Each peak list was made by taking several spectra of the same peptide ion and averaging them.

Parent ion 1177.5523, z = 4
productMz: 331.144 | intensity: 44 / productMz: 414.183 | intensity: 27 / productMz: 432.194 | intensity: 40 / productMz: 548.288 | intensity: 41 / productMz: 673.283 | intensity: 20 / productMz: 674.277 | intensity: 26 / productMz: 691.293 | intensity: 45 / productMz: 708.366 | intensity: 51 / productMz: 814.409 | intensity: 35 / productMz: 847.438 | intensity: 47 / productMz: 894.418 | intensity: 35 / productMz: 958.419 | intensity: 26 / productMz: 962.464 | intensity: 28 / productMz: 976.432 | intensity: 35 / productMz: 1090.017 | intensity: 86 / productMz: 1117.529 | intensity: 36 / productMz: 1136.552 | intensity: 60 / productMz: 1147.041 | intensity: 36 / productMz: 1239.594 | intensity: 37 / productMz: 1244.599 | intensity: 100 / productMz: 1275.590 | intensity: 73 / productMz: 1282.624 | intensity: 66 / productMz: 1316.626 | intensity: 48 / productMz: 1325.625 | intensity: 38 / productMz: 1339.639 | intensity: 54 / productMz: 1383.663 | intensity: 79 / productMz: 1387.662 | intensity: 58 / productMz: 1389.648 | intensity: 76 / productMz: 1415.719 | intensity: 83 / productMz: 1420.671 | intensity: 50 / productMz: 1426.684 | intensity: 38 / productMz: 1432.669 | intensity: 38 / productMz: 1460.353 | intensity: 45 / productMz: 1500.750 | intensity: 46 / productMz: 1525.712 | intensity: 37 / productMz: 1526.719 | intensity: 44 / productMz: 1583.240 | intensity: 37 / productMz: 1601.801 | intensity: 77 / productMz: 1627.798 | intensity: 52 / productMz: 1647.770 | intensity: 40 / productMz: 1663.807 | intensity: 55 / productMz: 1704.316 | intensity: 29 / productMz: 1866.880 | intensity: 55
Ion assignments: 548.288 -> y4, 847.438 -> y7 +ALD, 962.464 -> y8 +D, 1415.719 -> y12, 708.366 -> y12++, 1627.798 -> y14 +PD, 814.409 -> y14++, 894.418 -> y15++ +C[+57.0215], 1090.017 -> y18++ +PFF, 1147.041 -> y19++ +N, 1275.590 -> y21++ +EQ, 1432.669 -> y24++ +SQV, 1525.712 -> y25++ +W, 1244.599 -> y31+++, 1339.639 -> y34+++ +GDI, 331.144 -> b3 +GC[+57.0215]L, 432.194 -> b4 +T, 691.293 -> b6 +QM, 976.432 -> b9 +GDI, 414.183 -> b4-H2O, 673.283 -> b6-H2O, 958.419 -> b9-H2O
Sequence: GC[+57.0215]LTQMGDIPLDIKDWSQVEQNPFFC[+57.0215]PDPDKIDALDELMR 90%
Formula: C205H316N52O67S4 | Calculated monoisotopic mass: 4706.1801 Da | Protein match: Chorismate synthase (aroC, P12008) | Position in protein: 155-194 | Species: Escherichia coli

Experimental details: Sample origin: Escherichia coli. Acquired with HCD fragmentation.